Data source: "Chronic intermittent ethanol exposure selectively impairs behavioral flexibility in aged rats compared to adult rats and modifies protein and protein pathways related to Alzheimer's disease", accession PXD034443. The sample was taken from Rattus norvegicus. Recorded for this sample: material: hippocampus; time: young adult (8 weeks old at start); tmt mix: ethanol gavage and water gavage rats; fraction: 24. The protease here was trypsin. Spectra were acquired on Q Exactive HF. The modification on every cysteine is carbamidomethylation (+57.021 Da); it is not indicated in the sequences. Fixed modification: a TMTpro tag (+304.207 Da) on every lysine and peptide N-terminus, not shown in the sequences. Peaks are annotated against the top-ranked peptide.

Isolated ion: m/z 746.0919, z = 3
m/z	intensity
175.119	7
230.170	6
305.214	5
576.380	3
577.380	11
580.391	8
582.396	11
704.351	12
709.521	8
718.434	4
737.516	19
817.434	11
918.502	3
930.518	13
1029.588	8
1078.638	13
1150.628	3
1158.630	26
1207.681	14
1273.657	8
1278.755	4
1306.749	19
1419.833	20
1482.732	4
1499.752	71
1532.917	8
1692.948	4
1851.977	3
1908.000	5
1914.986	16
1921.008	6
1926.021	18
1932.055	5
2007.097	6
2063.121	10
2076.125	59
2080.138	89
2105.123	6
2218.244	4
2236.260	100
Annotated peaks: 2236.260: prec, 1499.752: y12, 1158.630: y9, 1419.833: b7, 1306.749: b6, 737.516: b1, 1207.681: b5, 930.518: y7, 1078.638: b4, 704.351: y5, 817.434: y6, 1273.657: y10, 1029.588: y8, 1532.917: b8, 709.521: a1, 175.119: y1, 305.214: cleaved tag, 1482.732: y12-NH3, 1278.755: a6, 1692.948: b9
Plausible peptides:
1. KPEDEVLICIQQR | 0.99
Modified residues: only the fixed ones | Explained intensity: 57% | Neutral mass: 2235.254 Da